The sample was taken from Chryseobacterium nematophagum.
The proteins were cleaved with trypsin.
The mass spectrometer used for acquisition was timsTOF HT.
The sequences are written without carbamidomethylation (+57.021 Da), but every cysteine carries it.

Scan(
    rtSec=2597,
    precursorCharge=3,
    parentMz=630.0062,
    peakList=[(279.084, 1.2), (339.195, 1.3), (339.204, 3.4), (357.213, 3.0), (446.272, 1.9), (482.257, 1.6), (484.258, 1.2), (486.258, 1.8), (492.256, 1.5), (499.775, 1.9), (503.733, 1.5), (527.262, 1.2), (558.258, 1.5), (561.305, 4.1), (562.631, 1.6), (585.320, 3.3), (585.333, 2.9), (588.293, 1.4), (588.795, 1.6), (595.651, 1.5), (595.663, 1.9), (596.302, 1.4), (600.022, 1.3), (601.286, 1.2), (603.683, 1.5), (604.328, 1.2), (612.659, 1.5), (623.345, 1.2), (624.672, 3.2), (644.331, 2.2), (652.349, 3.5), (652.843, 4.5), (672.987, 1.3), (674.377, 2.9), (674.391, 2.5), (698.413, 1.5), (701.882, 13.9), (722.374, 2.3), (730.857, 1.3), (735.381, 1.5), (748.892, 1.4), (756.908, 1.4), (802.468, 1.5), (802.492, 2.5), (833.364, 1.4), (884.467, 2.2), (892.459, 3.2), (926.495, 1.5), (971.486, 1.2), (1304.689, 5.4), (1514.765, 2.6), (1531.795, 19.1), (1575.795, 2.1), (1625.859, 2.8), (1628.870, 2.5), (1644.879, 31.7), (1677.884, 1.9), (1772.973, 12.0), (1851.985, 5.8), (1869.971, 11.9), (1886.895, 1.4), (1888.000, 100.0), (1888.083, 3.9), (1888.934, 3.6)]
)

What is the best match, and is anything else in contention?
DKLEVLNNCKLDLWK
Certainty: 0.99

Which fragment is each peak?
b3-H2O = 339.204, b3 = 357.213, y3 = 446.272, b4 = 486.258, y4 = 561.305, b5 = 585.320, y10 2+ = 652.349, y5 = 674.391, b6 = 698.413, y11 2+ = 701.882, y6 = 802.492, b8 = 926.495, y12-NH3 = 1514.765, y12 = 1531.795, y13 = 1644.879, y14 = 1772.973, precursor = 1888.000

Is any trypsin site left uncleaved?
The number of missed sites is 2: after K2 and K10.